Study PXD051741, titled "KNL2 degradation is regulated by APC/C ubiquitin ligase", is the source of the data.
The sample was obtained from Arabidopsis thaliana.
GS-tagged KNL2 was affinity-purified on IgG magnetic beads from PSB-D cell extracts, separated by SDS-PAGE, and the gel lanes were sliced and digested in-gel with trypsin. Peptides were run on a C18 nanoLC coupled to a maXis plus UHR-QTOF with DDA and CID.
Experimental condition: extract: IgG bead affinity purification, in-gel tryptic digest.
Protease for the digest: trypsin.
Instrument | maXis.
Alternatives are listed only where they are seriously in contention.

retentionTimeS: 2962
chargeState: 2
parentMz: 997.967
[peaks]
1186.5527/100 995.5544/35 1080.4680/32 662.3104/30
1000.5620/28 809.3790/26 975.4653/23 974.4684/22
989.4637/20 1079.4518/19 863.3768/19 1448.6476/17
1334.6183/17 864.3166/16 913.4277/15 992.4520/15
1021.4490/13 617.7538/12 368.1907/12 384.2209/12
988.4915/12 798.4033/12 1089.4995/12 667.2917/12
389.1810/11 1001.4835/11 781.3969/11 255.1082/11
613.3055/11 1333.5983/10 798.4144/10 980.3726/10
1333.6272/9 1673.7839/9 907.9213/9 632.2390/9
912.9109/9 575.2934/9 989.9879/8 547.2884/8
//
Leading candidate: AVVNYDFPN(+0.98)GVEDYVHR 0.75
Neutral mass: 1993.919 Da
What each peak is:
| m/z | ion |
|---|---|
| 974.4684 | y8 |
| 1089.4995 | y9 |
| 1186.5527 | y10 |
| 1333.6272 | y11 |
| 1448.6476 | y12 |
| 863.3768 | y14^2+ |
| 912.9109 | y15^2+ |
| 384.2209 | b4 |
| 547.2884 | b5 |
| 662.3104 | b6 |
| 809.3790 | b7 |
| 1021.4490 | b9 |
| 989.4637 | parent-NH3^2+ |
| 975.4653 | y8 isotope |